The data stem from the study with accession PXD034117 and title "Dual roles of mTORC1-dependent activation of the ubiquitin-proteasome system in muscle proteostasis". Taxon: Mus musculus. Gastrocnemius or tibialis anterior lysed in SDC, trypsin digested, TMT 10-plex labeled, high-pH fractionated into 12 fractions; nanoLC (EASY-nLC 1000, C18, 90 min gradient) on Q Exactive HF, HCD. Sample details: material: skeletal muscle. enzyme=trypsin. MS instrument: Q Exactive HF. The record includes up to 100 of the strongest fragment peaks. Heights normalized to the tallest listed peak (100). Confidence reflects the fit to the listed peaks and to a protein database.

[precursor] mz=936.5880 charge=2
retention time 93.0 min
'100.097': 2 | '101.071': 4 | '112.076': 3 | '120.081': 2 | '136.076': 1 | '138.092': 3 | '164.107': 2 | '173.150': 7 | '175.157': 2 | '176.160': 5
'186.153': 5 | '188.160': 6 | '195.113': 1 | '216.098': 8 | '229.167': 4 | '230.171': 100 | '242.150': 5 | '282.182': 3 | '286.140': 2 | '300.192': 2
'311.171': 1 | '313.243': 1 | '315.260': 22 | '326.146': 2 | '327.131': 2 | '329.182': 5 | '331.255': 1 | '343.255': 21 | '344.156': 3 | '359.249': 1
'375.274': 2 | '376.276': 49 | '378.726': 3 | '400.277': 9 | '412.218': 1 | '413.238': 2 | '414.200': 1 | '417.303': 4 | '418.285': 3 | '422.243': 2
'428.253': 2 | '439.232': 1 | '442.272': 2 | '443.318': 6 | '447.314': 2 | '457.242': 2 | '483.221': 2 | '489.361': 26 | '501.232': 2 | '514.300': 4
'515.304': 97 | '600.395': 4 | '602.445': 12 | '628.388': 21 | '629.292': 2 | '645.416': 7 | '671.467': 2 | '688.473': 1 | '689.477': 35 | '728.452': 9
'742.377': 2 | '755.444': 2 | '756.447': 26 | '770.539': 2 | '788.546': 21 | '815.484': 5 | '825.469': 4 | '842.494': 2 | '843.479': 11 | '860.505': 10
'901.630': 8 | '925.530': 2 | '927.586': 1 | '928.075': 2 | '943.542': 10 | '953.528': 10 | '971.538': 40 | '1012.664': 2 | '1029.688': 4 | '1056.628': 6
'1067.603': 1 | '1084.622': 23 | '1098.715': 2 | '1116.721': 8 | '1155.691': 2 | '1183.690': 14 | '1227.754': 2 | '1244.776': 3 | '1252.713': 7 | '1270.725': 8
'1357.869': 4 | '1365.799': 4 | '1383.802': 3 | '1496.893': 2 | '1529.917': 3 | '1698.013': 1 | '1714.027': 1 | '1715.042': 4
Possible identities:
* [TMT6plex]-IGDLQSQIVSLLK[TMT6plex] (near certain)
Modified residues: a TMT 6/10/11-plex tag on the N-terminus and a TMT 6/10/11-plex tag on K13 | Theoretical neutral mass: 1871.1497 Da | Mass error: +6.2 ppm | Matched intensity: 85% | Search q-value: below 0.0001 | Protein: Collagen alpha-3(VI) chain (Col6a3, E9PWQ3) | Precursor neutral mass: 1871.161 Da
Identified fragments: 101.07 [immonium Q], 216.10 [int. QS], 230.17 [whole tag], 242.15 [int. LQ], 282.18 [int. IVS-H2O], 286.14 [int. GDL], 300.19 [int. IVS], 311.17 [int. LQS-H2O], 315.26 [a1], 326.15 [int. QSQ-H2O], 329.18 [int. LQS], 343.26 [b1], 344.16 [int. QSQ], 359.25 [y1-NH3], 376.28 [y1], 400.28 [b2], 414.20 [int. GDLQ], 428.25 [int. SQIV], 457.24 [int. LQSQ], 489.36 [y2], 515.30 [b3], 600.40 [a4], 602.45 [y3], 628.39 [b4], 671.47 [y4-H2O], 689.48 [y4], 728.45 [a5], 756.45 [b5], 770.54 [y5-H2O], 788.55 [y5], 815.48 [a6], 825.47 [b6-H2O], 843.48 [b6], 901.63 [y6], 927.59 [precursor-H2O^2+], 928.08 [precursor-NH3^2+], 943.54 [a7], 953.53 [b7-H2O], 971.54 [b7], 1012.66 [y7-NH3], 1029.69 [y7], 1056.63 [a8], 1067.60 [b8-NH3], 1084.62 [b8], 1098.72 [y8-H2O], 1116.72 [y8], 1155.69 [a9], 1183.69 [b9], 1227.75 [y9-NH3], 1244.78 [y9], 1252.71 [b10-H2O], 1270.73 [b10], 1357.87 [y10], 1365.80 [b11-H2O], 1383.80 [b11], 1496.89 [b12], 1529.92 [y12]